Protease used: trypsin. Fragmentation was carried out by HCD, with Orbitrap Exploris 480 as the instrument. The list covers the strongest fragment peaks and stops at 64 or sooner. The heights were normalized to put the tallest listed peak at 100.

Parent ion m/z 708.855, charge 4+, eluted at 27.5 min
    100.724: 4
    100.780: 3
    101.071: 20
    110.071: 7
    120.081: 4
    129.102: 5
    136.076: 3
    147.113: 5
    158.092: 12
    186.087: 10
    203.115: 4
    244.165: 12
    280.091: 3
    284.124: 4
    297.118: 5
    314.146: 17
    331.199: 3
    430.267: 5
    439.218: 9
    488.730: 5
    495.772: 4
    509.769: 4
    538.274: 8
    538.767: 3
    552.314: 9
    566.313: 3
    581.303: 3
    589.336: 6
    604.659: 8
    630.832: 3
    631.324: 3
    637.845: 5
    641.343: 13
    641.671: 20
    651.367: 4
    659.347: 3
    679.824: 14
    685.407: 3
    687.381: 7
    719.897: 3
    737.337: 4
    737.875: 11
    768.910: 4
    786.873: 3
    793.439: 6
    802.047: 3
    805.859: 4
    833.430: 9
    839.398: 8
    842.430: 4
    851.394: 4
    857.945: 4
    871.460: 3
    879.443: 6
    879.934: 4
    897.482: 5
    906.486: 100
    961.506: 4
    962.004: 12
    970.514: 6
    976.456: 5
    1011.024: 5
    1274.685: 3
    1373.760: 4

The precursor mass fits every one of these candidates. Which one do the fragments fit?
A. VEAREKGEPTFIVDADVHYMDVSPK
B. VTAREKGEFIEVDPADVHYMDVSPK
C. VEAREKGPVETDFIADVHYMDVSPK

Result: B, VTAREKGEFIEVDPADVHYMDVSPK. Matched fragment ions of the b and y series: 9 for A, 18 for B and 9 for C.

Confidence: 99%
Peak annotations: imm(H) = 110.07 | imm(F) = 120.08 | y1-H2O = 129.10 | imm(Y) = 136.08 | y1 = 147.11 | y2 = 244.17 | internal-DPA = 284.12 | y3 = 331.20 | y4 = 430.27 | y8^2 = 488.73 | b9^2 = 509.77 | b10^2 = 566.31 | b11^2 = 630.83 | y12^2 = 679.82 | b6 = 685.41 | y13^2 = 737.34 | b13^2 = 737.88 | y14^2 = 786.87 | y7 = 839.40 | y15^2 = 851.39 | b8 = 871.46 | b16^2 = 879.44 | y8 = 976.46